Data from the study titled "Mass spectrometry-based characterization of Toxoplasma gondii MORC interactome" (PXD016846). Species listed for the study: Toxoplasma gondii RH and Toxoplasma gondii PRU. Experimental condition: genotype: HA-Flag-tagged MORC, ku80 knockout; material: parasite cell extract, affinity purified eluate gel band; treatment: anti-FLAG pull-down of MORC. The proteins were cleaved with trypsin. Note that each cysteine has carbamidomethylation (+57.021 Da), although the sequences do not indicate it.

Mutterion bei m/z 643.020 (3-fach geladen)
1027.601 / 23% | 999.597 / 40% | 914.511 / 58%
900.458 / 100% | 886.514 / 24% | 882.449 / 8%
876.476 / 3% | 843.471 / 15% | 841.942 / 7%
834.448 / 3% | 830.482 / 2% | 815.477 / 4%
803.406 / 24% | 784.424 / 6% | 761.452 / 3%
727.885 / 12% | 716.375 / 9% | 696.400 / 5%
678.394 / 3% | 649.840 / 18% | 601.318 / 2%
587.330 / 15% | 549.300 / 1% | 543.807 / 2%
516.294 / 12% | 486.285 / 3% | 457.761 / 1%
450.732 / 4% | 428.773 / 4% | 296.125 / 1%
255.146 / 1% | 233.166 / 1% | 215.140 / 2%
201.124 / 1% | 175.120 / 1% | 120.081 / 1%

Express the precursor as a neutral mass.
By the relation M = (m/z − 1.00728) × 3, M is 1926.038 Da.

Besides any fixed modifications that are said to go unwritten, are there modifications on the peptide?
Modifications to report: none.

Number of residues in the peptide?
Residue count: 17.

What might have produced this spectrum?
* LERPLSFALPSEAPFPR: almost certain

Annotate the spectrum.
m/z 175.120: y1
m/z 516.294: y4
m/z 587.330: y5
m/z 716.375: y6
m/z 803.406: y7
m/z 900.458: y8
m/z 450.732: y8(2+)
m/z 696.400: b6
m/z 843.471: b7
m/z 914.511: b8
m/z 457.761: b8(2+)
m/z 1027.601: b9
m/z 255.146: y2-NH3
m/z 882.449: y8-H2O
m/z 834.448: y15-NH3(2+)
m/z 678.394: b6-H2O
m/z 215.140: a2
m/z 815.477: a7
m/z 886.514: a8
m/z 999.597: a9
m/z 201.124: internal LS
m/z 120.081: F immonium

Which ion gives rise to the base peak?
The m/z 900.458 peak is y8, meaning the last 8 residues (PSEAPFPR), charge 1+.

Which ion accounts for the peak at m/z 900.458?
The peak at m/z 900.458 comes from y8, that is, the last 8 residues (PSEAPFPR), charge 1+.